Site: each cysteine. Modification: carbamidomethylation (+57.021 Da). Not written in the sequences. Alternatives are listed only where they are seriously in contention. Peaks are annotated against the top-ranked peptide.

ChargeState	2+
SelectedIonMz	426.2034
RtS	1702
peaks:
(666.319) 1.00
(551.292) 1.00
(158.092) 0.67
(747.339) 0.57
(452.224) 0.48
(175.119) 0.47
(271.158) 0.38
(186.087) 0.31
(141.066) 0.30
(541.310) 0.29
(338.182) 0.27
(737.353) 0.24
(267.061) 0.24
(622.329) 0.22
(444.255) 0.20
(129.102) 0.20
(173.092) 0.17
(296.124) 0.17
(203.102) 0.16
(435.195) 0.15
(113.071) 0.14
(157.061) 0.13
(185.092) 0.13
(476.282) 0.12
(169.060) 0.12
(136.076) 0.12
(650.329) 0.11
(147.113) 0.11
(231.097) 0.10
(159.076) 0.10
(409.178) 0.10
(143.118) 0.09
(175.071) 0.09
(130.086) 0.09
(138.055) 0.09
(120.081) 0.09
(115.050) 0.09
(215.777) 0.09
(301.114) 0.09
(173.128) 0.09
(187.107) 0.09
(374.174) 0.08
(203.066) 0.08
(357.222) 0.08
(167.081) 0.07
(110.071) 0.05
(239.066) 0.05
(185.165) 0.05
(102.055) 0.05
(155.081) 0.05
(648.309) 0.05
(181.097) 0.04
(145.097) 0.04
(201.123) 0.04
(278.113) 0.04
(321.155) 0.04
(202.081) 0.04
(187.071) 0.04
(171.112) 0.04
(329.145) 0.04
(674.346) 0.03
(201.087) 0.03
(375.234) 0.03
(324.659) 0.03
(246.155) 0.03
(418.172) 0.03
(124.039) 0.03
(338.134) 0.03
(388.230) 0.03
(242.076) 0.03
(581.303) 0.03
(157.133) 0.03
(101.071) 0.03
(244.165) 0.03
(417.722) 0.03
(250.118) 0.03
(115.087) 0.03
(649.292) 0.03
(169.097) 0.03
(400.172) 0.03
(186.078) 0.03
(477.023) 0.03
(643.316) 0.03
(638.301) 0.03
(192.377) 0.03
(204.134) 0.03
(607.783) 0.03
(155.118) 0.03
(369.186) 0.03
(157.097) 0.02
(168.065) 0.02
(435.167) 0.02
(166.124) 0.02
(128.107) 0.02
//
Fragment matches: y5 = 666.319 | y4 = 551.292 | a2 = 158.092 | y3 = 452.224 | y1 = 175.119 | b2 = 186.087 | y2 = 338.182 | y6 = 737.353 | y3-NH3 = 435.195 | b2-NH3 = 169.060 | imm Y = 136.076 | int. AD-CO = 159.076 | b3 = 301.114 | y5-H2O = 648.309 | int. NY = 278.113 | y2-NH3 = 321.155 | int. AD = 187.071 | int. DVN = 329.145 | y5-H2O^2+ = 324.659 | int. NY-CO = 250.118 | y5-NH3 = 649.292
Top candidate: NADVNYR
Conf.: 0.99
Molecular formula: C35H54N12O13 | Theoretical neutral mass: 850.3933 Da | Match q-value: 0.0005 | Species: Stylophora pistillata | Residues the ladder does not order: none

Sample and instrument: Protease used: trypsin. These spectra were measured on Q Exactive HF.